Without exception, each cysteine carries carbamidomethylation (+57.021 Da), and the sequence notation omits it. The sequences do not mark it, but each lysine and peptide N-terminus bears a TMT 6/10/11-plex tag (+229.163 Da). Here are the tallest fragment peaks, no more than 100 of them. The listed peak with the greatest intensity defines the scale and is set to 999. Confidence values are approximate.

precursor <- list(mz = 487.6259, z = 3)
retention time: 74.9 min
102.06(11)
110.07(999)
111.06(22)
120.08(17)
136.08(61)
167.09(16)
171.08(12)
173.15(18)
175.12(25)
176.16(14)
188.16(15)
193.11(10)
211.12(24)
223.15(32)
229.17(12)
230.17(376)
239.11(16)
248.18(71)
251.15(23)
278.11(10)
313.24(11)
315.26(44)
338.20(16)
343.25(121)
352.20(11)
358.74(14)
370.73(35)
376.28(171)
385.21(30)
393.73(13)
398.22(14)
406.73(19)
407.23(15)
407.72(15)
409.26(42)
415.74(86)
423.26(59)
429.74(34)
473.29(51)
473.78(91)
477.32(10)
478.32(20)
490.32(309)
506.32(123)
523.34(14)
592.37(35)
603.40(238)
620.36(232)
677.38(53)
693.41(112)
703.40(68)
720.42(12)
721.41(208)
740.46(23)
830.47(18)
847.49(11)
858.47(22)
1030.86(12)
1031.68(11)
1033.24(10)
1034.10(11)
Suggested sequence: LYNTHLNK, confident
Mods: only the fixed ones | Error: +0.4 ppm | Cleavages seen: 7 of 7 | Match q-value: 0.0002 | Protein: Unconventional myosin-Va (Myo5a, Q99104) | Residues: 527-534 | Organism: Mus musculus | Order taken from the database: none
Labelled peaks: imm H 110.07 | imm Y 136.08 | TH-CO internal 211.12 | HL-CO internal 223.15 | cleaved tag 230.17 | TH internal 239.11 | HL internal 251.15 | YN internal 278.11 | a1 315.26 | b1 343.25 | THL internal 352.20 | y4++ 370.73 | y1 376.28 | b5++ 429.74 | y2-NH3 473.29 | a2 478.32 | y2 490.32 | b2 506.32 | a3 592.37 | y3 603.40 | b3 620.36 | a4 693.41 | b4-H2O 703.40 | b4 721.41 | y4 740.46 | a5 830.47 | b5 858.47

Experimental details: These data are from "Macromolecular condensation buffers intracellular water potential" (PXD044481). The material is from Mus musculus. Experimental condition: material: primary lung fibroblasts; tmt channels: control, hypoosmotic, hyperosmotic, low temperature, high temperature (duplicates) mixed in one run. The sample was digested using trypsin. The measurements used Q Exactive as the mass spectrometer and HCD for fragmentation.